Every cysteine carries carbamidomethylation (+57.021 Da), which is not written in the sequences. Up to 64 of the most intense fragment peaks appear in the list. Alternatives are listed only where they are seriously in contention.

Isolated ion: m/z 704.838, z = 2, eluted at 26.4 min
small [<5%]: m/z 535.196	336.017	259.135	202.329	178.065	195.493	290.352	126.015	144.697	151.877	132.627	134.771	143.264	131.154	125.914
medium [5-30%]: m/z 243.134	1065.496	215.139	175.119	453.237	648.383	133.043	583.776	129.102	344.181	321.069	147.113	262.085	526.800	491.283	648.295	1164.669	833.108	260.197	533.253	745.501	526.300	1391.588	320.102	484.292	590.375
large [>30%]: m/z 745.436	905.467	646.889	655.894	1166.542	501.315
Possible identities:
1. LETCCPFPTKR (99%)
Modified residues: only the fixed ones
Chemical formula: C60H97N17O18S2
Calculated monoisotopic mass: 1407.6639 Da
Explained intensity: 64%
Protein's organism: Flavobacterium johnsoniae
Observed mass: 1407.661 Da
Stretches of unproven order: P8-K10
Fragment assignments:
745.436 y(6)
905.467 y(7)
1166.542 y(9)
501.315 y(4)
243.134 b(2)
1065.496 y(8)
215.139 a(2)
175.119 y(1)
453.237 y(7)²⁺
648.383 y(5)
133.043 C(cam) immonium
583.776 y(9)²⁺
344.181 b(3)
321.069 internal CC
262.085 internal TC
648.295 y(10)²⁺
533.253 y(8)²⁺
484.292 y(4)-NH3

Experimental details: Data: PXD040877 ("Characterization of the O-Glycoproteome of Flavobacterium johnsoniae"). Derived from Flavobacterium johnsoniae UW101. The sample: strain: UW101; extract: SDS-PAGE gel bands, trypsin digest. Protein digestion was performed with trypsin. The experiment used Orbitrap Fusion Lumos as its mass spectrometer.